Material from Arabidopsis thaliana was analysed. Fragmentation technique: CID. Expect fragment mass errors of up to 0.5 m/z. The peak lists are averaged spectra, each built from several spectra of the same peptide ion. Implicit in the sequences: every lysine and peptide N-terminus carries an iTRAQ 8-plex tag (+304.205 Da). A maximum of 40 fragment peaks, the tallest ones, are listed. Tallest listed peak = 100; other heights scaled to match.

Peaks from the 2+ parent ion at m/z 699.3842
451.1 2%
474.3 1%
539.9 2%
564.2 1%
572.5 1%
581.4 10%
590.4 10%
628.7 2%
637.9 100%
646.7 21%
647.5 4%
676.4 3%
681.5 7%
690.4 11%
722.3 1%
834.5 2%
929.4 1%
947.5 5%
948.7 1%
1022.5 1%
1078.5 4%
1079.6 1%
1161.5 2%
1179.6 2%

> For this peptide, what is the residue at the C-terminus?
Serine, written S.

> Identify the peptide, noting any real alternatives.
AASAAGTIMTLS
Estimated confidence: 0.99

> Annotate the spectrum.
| m/z | ion |
|---|---|
| 451.1 | y4 |
| 676.4 | b5 |
| 690.4 | prec-18^2 |
| 834.5 | b7 |
| 947.5 | b8 |
| 948.7 | b8+i |
| 1078.5 | b9 |
| 1079.6 | b9+i |
| 1161.5 | b10-18 |
| 1179.6 | b10 |

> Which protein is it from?
Glycolate oxidase 1 (GLO1, Q9LRR9), residues 95 to 106; the same sequence is also encoded elsewhere (other genes: 1).

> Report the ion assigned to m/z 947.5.
The signal at m/z 947.5 corresponds to b8, namely the first 8 residues (AASAAGTI), charge 1+.

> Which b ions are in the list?
b5, b7, b8, b9 and b10.